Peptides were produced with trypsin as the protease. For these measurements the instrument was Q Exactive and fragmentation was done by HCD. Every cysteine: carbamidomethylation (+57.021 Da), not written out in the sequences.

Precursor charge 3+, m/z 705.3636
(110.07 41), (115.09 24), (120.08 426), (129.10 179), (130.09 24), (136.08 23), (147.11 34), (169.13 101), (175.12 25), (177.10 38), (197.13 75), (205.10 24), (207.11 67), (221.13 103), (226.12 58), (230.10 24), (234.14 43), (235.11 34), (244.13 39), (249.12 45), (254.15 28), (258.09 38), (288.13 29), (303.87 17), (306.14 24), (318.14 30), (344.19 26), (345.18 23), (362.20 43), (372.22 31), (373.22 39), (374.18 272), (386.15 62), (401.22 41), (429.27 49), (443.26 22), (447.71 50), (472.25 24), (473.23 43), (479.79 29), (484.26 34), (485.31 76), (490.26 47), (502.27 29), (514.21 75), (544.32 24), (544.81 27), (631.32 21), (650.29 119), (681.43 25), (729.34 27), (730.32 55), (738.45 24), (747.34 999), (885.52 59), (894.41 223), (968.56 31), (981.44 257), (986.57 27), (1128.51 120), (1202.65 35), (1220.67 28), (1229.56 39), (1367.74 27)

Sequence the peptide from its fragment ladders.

With m/z 705.3636 and charge 3+, the precursor has a neutral mass of 2113.069 Da.

Take water plus a proton (19.018) as the start and read the y series from the C-terminus:
y1 147.11: +128.09 = K
y2 234.14: +87.03 = S
y3 362.20: +128.06 = Q
y4 490.26: +128.06 = Q
y5 650.29: +160.03 = C(+57.02)
y6 747.34: +97.05 = P
y7 894.41: +147.07 = F
y8 981.44: +87.03 = S
y9 1128.51: +147.07 = F
y10 1229.56: +101.05 = T
The gap from the last y ion to the whole peptide (MH+) is 884.52, which corresponds to a gap of unknown composition

Beginning at a proton (1.007), read the b ions from the N-terminus:
b2 244.13: +243.12 = a gap that fits D + K, or R + S (order open)
b3 372.22: +128.09 = K
b4 485.31: +113.09 = L/I
b6 681.43: +196.12 = a gap that fits P + V (order open)
b7 738.45: +57.02 = G
b8 885.52: +147.07 = F
b9 986.57: +101.05 = T
b11 1220.67: +234.10 = a gap that fits A + Y, or F + S, or H + P (order open)
b12 1367.74: +147.07 = F

Reading, N- to C-terminus: [243.12]KL[196.12]GFTFSFPCQQSK (unresolved stretches are given as masses). L = Leu or Ile.

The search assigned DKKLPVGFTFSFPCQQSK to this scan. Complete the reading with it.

243.12 Da is DK, whose residues add up to 243.122.
196.12 Da is PV, whose residues add up to 196.121.
Whole peptide: calculated 2113.067 Da, measured 2113.069.

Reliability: 0.99
Annotated peaks: y6 747.34; immonium F 120.08; y6²⁺ 374.18; y8 981.44; y7 894.41; y1-H2O 129.10; y9 1128.51; y5 650.29; internal FT-CO 221.13; internal PV-CO 169.13; b4 485.31; internal PCQQ 514.21; internal PV 197.13; internal FS-CO 207.11; internal PCQ 386.15; b8 885.52; b2-H2O 226.12; y6-NH3 730.32; y7²⁺ 447.71; y4 490.26; internal FT 249.12; y3 362.20; y2 234.14; y4-NH3 473.23; internal PVGF 401.22; b2 244.13; y10 1229.56; internal PC 258.09; internal GF-CO 177.10; b11-H2O 1202.65; y1 147.11; internal FS 235.11; b9-H2O 968.56; b3 372.22; internal PVGFT 502.27; internal GFT-H2O 288.13; internal PVG 254.15; b11 1220.67; y6-H2O 729.34; b9 986.57; b12 1367.74; y3-H2O 344.19; b6 681.43; internal GFT 306.14; y1-NH3 130.09; internal PC-CO 230.10; y4-H2O 472.25; internal GF 205.10; b7 738.45; y3-NH3 345.18; b8²⁺ 443.26